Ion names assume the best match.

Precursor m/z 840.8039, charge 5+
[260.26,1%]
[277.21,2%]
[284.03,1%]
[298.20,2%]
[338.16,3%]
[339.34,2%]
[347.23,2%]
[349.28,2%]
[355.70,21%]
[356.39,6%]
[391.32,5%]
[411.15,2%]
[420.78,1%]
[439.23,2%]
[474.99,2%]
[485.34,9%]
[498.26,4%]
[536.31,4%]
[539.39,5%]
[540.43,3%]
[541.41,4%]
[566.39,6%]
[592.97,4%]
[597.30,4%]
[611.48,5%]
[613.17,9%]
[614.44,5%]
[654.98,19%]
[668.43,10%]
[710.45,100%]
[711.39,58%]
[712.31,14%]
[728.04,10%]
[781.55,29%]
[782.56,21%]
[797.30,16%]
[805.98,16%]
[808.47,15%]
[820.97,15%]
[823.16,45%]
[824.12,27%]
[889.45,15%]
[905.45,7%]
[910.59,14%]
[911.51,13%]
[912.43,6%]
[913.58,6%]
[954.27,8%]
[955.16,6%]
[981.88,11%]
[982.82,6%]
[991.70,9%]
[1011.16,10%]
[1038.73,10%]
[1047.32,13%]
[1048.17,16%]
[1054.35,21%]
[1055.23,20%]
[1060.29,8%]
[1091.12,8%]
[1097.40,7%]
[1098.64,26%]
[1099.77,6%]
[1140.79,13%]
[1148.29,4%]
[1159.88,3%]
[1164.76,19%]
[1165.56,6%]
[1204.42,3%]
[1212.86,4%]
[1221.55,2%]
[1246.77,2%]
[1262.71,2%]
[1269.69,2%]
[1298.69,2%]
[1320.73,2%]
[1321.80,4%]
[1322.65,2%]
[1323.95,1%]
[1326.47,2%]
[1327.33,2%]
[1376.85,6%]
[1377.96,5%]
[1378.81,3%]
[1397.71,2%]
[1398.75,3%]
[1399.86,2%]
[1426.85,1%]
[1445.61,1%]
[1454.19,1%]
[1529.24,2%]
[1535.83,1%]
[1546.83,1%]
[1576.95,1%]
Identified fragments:
mz,ion
338.16,y2
355.70,y5(2+)
391.32,y6(2+)
485.34,y3
613.17,y4
710.45,y5
711.39,y5 13C
728.04,b20(3+)
781.55,y6
797.30,b14(2+)
889.45,y15(2+)
910.59,y7
1038.73,b19-H2O(2+) or b9-NH3
1054.35,y18(2+)
1060.29,b29(3+)
1091.12,b20(2+)
1140.79,b31(3+)
1148.29,b21(2+)
1212.86,b22(2+)
1320.73,y11
1376.85,b25(2+)
Putative peptide: N[+0.9840]PFNKPNIETGENHN[+0.9840]GQSISNENDVKPISIEAPQFYR
Chance of being right: 0.20
Also possible: NPFN[+0.9840]KPNIETGENHN[+0.9840]GQSISNENDVKPISIEAPQFYR - 0.10; NPFNKPN[+0.9840]IETGENHN[+0.9840]GQSISNENDVKPISIEAPQFYR - 0.10; N[+0.9840]PFNKPNIETGENHNGQSISNEN[+0.9840]DVKPISIEAPQFYR - 0.10
Localization is not certain.
Observed mass: 4198.983 Da

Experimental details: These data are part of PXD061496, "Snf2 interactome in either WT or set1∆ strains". The biological source of the sample is Saccharomyces cerevisiae. The sample: material: Snf2-GFP affinity purification; extract: GFP nanobody pull-down, in-gel trypsin digest. Protease used: trypsin. Spectrometer: Orbitrap Fusion. Fragment masses are of low resolution, good to about 0.5 m/z.